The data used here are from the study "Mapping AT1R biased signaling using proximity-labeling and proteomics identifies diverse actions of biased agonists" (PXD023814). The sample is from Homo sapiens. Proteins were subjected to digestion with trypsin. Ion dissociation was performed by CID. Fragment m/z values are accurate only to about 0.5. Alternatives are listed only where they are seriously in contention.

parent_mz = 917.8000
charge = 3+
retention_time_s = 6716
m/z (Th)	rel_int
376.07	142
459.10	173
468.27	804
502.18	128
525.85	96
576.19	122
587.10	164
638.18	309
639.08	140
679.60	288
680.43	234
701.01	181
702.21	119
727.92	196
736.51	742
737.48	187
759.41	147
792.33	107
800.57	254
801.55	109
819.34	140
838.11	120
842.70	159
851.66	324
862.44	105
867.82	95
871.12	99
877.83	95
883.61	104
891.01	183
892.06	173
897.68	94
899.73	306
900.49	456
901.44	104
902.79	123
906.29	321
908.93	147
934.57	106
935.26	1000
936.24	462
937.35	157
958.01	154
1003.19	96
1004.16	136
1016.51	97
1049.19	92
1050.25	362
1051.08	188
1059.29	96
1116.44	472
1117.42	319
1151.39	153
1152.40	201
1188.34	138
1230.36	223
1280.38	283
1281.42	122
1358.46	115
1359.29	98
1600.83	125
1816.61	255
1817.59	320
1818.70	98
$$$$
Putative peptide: (+229.16)-EDLN(+0.98)GPFLNQLETDPSLDM(+15.99)K(+229.16) (95%)
Modified residues: a TMT 6/10/11-plex tag on the N-terminus, deamidation on N4, oxidation on M19 and a TMT 6/10/11-plex tag on K20
Elemental formula: C114[13C]8H193N25[15N]2O42S
Precursor error: +2.0 ppm
Bond coverage: 11 of 19
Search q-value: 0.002
Species: Homo sapiens
Assigned peaks: y1 = 376.07, y6^2 = 468.27, y7^2 = 525.85, y8^2 = 576.19, b3 = 587.10, y3 = 638.18, y3 iso1 = 639.08, b10^2 = 679.60, b11^2 = 736.51, b12^2 = 800.57, y5 or b6-18 = 838.11, b13^2 = 851.66, b14-18^2 = 899.73, b14^2 = 908.93, y6 = 935.26, y6 iso1 = 936.24, b7 = 1003.19, y16-18^2 = 1016.51, y7 = 1050.25, y7 iso1 = 1051.08, b8 = 1116.44, b8 iso1 = 1117.42, y8 = 1151.39, b9 = 1230.36, y9 = 1280.38, y9 iso1 = 1281.42, b10 = 1358.46, b10 iso1 = 1359.29, b14 = 1816.61, b14 iso1 = 1817.59